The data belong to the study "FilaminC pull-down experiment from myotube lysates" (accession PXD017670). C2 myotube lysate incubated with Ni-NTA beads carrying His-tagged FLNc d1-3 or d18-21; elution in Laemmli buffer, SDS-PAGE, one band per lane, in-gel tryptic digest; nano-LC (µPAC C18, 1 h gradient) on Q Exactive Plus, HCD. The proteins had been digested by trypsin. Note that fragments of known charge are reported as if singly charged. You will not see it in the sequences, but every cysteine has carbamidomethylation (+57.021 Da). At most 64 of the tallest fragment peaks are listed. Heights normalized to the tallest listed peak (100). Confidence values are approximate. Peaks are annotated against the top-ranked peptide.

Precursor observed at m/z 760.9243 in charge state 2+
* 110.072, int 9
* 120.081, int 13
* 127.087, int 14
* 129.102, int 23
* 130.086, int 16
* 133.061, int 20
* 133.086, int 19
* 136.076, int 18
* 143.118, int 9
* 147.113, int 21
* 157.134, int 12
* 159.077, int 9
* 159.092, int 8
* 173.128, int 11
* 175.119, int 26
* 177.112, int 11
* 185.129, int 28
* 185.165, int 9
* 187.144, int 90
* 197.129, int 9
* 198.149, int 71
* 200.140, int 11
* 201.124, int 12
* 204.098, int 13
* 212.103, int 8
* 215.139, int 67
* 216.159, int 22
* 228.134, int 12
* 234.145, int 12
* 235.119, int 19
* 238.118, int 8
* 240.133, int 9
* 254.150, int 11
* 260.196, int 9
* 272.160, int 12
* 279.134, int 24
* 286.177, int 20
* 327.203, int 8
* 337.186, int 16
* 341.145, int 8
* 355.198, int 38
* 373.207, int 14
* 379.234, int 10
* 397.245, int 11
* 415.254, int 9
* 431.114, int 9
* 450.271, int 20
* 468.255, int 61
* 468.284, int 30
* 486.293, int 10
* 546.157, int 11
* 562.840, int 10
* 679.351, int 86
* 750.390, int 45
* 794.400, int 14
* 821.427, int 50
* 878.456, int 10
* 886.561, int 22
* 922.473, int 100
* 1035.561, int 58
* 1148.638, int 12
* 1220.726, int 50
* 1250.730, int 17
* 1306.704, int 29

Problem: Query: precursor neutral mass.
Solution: 1519.834 Da, found by subtracting 1.00728 from the m/z and multiplying the difference by 2.

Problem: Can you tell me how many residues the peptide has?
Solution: The peptide is 15 residues long.

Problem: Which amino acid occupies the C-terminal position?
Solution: Lysine, i.e. K.

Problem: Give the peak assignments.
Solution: y9 (922.473), a2 (187.144), y6 (679.351), b2 (215.139), y4 (468.255), y10 (1035.561), y8 (821.427), y7 (750.390), b4-H2O (355.198), b5-H2O (468.284), y13 (1306.704), IA internal (185.129), y1-H2O (129.102), y1 (147.113), b3 (286.177), PH internal (235.119), y1-NH3 (130.086), b4 (373.207), IAS internal (272.160), SL internal (201.124), IA-CO internal (157.134), y11 (1148.638), y2 (234.145), IAS-H2O internal (254.150), SL-CO internal (173.128), b5 (486.293), AAP internal (240.133), AS internal (159.077), H immonium (110.072), SLLT internal (415.254), b2-H2O (197.129), PN internal (212.103)

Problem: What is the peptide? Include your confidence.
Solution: TIASLLTAAPNPHSK
How sure: near certain, 99%
Also possible: n/a

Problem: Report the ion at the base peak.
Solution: You are looking at y9 at m/z 922.473, which corresponds to the last 9 residues (TAAPNPHSK), charge 1+.

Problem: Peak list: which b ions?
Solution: b2, b3, b4 and b5.